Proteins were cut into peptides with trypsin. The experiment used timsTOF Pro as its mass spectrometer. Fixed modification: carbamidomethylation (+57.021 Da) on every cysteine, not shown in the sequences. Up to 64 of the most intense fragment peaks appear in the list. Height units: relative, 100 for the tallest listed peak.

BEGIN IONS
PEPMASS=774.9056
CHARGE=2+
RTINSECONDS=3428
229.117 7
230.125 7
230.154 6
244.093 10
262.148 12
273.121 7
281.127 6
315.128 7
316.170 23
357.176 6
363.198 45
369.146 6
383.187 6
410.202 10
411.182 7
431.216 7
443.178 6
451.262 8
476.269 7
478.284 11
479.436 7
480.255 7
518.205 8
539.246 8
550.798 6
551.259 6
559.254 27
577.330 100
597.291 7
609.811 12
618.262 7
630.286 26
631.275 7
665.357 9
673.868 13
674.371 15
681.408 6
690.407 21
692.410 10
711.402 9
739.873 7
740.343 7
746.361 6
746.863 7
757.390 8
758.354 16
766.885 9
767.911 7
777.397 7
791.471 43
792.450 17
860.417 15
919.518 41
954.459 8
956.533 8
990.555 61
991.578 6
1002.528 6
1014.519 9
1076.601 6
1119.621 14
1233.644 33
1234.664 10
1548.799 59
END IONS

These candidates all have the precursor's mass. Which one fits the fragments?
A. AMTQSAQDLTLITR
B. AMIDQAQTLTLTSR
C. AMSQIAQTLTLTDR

B; AMIDQAQTLTLTSR. Totals of matched b and y ions: 1 for A, 13 for B and 1 for C.

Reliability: 99%
Interpreted peaks:
229.117,int. ID
244.093,int. DQ
262.148,y2
315.128,int. DQA
316.170,b3
357.176,int. IDQ
363.198,y3
451.262,y8-18^2+
550.798,y10-18^2+
559.254,b5
577.330,y5
630.286,b6
665.357,y12-17^2+
673.868,y12^2+
674.371,y12^2+ 13C
690.407,y6
740.343,b7-18
758.354,b7
791.471,y7
919.518,y8
954.459,b9-18
990.555,y9
1233.644,y11
1548.799,precursor